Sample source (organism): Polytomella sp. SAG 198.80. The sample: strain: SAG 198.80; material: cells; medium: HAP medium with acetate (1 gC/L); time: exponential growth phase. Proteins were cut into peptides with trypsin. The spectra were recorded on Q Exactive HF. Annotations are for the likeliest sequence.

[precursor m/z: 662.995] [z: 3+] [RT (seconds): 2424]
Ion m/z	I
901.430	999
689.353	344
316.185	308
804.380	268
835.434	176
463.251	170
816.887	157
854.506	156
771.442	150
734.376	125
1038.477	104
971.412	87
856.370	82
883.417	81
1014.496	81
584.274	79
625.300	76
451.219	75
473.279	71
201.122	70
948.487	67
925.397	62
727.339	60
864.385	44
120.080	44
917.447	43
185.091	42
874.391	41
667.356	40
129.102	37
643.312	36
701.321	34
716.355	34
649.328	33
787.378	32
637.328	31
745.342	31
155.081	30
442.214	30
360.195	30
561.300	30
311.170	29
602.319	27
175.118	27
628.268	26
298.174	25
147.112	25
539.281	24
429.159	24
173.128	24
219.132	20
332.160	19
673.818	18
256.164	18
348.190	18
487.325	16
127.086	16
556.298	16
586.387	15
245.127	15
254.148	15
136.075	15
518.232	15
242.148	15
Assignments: 173.128 is int(TV-CO), 175.118 is y1, 201.122 is int(TV), 332.160 is int(MTV), 360.195 is y3, 429.159 is int(PDSE), 442.214 is y8-H2O^2, 451.219 is y8^2, 473.279 is y4, 602.319 is y5, 628.268 is b7-H2O, 689.353 is y6, 727.339 is b8-H2O, 745.342 is b8, 804.380 is y7, 874.391 is b9, 883.417 is y8-H2O, 901.430 is y8
Ranked matches: {"ADGLGMTVEVLPDSEIANR": "99%"}
Monoisotopic mass: 1985.9728 Da | Bonds covered: 9 of 18 | Source protein: Glycine cleavage system P-protein N-terminal domain-containing protein (PPAR00522_LOCUS19934, A0A7S0VS26) | Position in protein: 284-302 | Precursor neutral mass: 1985.963 Da | Residues whose order the peaks leave open: A1-V8, V10-L11, A17-N18